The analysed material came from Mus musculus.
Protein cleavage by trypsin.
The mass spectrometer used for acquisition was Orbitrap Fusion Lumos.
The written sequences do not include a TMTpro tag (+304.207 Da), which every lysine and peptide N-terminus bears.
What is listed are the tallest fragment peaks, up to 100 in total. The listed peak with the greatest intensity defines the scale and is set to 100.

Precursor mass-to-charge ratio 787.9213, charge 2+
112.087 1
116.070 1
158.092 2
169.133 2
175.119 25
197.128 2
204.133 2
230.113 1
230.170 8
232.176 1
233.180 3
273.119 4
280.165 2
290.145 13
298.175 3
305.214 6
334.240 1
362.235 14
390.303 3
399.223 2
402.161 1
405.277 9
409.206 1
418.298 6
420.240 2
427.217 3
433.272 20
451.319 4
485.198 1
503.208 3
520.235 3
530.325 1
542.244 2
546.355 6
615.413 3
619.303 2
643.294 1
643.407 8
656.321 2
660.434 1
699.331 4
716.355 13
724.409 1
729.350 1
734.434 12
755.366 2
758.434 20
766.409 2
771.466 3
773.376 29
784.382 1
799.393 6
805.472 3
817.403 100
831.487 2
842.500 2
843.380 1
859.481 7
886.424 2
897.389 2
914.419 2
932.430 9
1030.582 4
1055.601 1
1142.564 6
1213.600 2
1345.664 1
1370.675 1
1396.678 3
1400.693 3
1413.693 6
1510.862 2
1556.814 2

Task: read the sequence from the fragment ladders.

The 2+ precursor ion, m/z 787.9213, has neutral mass 1573.828 Da.

y series, C-terminal residue first, counted from water plus a proton (19.018):
y1 175.119: +156.101 = R
y2 290.145: +115.026 = D
y4 520.235: +230.090 = a gap that may be E + T, or M + V (this step gives no order)
y5 619.303: +99.068 = V
y6 716.355: +97.052 = P
y7 817.403: +101.048 = T
y8 932.430: +115.027 = a mass that would fit D
y10 1142.564: +210.134 = a gap that may be L/I + P (this step gives no order)
y11 1213.600: +71.036 = A
From the last y ion up to MH+: 361.24 = G with the terminal +304.21

With a proton (1.007) as the starting point, the b ladder from the N-terminus reads:
b1 362.235: +361.228 = G with the terminal +304.21
b2 433.272: +71.037 = A
b3 530.325: +97.053 = P
b4 643.407: +113.082 = L/I
b5 758.434: +115.027 = a mass that would fit D
b6 859.481: +101.047 = T
b8 1055.601: +196.120 = a gap that may be P + V (this step gives no order)

That gives GAPL[gap 115.027]TPV[gap 230.090]DR; these steps do not settle the rest. Each L may be isoleucine.

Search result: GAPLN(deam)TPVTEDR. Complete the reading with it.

115.027 Da is N(deam), whose residues add up to 115.027.
230.090 Da is TE, whose residues add up to 230.090.
Total: 1573.827 Da calculated, 1573.828 Da from the precursor.

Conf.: firm, 99%
Peak labels: 112.087 imm(R-NH3) | 158.092 y1-NH3 | 169.133 int(PV-CO) | 175.119 y1 | 197.128 int(PV) | 273.119 y2-NH3 | 280.165 int(TPV-H2O) | 290.145 y2 | 298.175 int(TPV) | 305.214 whole tag | 334.240 a1 | 362.235 b1 | 399.223 int(TPVT) | 402.161 y3-NH3 | 405.277 a2 | 409.206 y7^2+ | 427.217 int(PLN(deam)T) | 433.272 b2 | 503.208 y4-NH3 | 520.235 y4 | 530.325 b3 | 542.244 int(PVTED) | 615.413 a4 | 619.303 y5 | 643.407 b4 | 699.331 y6-NH3 | 716.355 y6 | 758.434 b5 | 799.393 y7-H2O | 817.403 y7 | 831.487 a6 | 859.481 b6 | 914.419 y8-H2O | 932.430 y8 | 1055.601 b8 | 1142.564 y10 | 1213.600 y11